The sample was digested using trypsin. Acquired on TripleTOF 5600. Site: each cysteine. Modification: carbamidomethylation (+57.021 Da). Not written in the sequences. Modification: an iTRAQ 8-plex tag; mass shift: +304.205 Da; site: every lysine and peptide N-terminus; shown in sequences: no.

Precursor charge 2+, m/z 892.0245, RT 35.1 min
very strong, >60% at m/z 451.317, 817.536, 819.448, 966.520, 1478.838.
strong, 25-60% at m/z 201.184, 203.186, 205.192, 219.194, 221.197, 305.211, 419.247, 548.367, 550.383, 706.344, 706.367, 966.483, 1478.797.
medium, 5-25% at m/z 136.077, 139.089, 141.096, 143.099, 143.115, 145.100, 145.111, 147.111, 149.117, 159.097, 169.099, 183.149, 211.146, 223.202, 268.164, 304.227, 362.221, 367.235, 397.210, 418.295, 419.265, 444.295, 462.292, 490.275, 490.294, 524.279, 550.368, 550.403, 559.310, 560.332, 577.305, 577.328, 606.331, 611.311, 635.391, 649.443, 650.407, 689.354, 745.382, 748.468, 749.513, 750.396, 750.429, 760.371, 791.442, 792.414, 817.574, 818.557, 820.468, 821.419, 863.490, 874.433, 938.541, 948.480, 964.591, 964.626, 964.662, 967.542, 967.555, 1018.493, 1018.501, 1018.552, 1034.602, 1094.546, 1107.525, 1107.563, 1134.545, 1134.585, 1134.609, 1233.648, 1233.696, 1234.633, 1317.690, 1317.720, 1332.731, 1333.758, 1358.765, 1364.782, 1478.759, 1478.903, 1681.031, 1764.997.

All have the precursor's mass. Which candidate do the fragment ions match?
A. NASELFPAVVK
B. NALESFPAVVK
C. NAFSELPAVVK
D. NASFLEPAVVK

The answer is A. Matching b and y ions: 14 for A, 12 for B, 10 for C and 11 for D.

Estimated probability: 99%
Ion assignments: 268.164 = int(PAV), 305.211 = whole tag, 367.235 = int(PAVV), 451.317 = y1, 462.292 = a2, 490.294 = b2, 550.383 = y2, 559.310 = b3-H2O, 577.328 = b3, 649.443 = y3, 689.354 = b4-NH3, 706.367 = b4, 817.536 = y5, 819.448 = b5, 964.626 = y6, 966.520 = b6, 1134.609 = b8, 1233.696 = b9, 1332.731 = b10, 1364.782 = y10